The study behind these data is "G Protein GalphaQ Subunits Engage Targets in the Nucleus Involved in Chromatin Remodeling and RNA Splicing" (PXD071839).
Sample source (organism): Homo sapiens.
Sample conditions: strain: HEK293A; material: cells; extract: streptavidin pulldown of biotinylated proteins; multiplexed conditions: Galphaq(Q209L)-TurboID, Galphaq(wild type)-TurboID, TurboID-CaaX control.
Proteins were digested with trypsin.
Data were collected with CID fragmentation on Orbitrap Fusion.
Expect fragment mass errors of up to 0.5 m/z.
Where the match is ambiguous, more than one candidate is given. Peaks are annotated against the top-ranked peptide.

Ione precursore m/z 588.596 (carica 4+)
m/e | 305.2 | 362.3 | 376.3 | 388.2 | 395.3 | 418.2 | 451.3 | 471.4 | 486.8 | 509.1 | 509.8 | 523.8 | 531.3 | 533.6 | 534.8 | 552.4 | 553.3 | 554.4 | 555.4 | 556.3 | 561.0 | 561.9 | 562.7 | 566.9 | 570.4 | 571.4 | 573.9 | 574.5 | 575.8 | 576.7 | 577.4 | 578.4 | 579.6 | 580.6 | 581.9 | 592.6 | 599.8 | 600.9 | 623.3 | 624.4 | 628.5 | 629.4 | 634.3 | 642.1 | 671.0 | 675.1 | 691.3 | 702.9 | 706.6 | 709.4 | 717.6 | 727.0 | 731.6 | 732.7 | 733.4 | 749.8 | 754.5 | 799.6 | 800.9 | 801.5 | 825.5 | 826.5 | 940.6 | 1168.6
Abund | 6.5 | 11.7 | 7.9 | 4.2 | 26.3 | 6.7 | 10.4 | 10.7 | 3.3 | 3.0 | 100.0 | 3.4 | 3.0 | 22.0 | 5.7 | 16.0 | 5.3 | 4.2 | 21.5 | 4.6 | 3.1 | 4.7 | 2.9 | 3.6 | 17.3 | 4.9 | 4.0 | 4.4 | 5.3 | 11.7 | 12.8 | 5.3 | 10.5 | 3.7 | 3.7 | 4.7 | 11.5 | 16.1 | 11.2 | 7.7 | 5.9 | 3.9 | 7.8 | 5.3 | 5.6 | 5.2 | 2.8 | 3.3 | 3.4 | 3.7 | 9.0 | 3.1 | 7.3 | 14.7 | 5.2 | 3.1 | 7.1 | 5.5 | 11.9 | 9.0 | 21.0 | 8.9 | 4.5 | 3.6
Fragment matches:
509.8	b8+++
533.6	b9+++
555.4	b2
825.5	y5
600.9	b11+++
552.4	y2
800.9	y9++
599.8	y11+++
623.3	y3
451.3	y1
826.5	y5 isotope
376.3	b4++
754.5	y4
418.2	b1
799.6	b9++
553.3	y2 isotope
733.4	b4-H2O
556.3	b2 isotope
940.6	y6
1168.6	y8
706.6	b7++
Candidate: (tmtpro)-LHPVK(tmtpro)PMN(deam)AMATK(tmtpro)
Match confidence: probable
Next best: none
Molecular formula: C87[13C]21H182N20[15N]6O26S2
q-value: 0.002
Protein: Rab11 family-interacting protein 1 (RAB11FIP1, Q6WKZ4)